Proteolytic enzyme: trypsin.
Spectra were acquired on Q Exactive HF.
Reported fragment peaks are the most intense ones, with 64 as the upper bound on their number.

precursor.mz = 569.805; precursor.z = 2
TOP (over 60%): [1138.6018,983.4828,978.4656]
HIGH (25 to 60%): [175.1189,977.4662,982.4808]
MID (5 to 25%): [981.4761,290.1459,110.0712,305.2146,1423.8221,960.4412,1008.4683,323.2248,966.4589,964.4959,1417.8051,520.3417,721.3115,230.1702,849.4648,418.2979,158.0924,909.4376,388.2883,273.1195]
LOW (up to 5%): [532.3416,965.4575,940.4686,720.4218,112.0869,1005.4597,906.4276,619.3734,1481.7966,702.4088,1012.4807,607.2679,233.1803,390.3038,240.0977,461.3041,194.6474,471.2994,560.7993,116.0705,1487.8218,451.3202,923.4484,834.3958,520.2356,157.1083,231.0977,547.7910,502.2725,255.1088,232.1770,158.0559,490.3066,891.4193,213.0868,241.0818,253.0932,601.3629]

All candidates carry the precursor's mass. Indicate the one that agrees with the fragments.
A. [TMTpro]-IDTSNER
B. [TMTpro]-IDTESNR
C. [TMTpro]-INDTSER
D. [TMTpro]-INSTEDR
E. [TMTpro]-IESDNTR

D, i.e. [TMTpro]-INSTEDR. b and y ions matched: 4 for A, 4 for B, 6 for C, 11 for D and 4 for E.

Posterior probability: 99%
Interpreted peaks: imm. R-NH3 (112.0869) | y1-H2O (157.1083) | y1-NH3 (158.0924) | y1 (175.1189) | y2-NH3 (273.1195) | y2 (290.1459) | intact tag (305.2146) | a1 (390.3038) | b1 (418.2979) | y4 (520.2356) | b2 (532.3416) | parent-H2O++ (560.7993) | b3-H2O (601.3629) | y5 (607.2679) | b3 (619.3734) | b4-H2O (702.4088) | b4 (720.4218) | y6 (721.3115) | b5 (849.4648) | b6 (964.4959) | parent (1138.6018)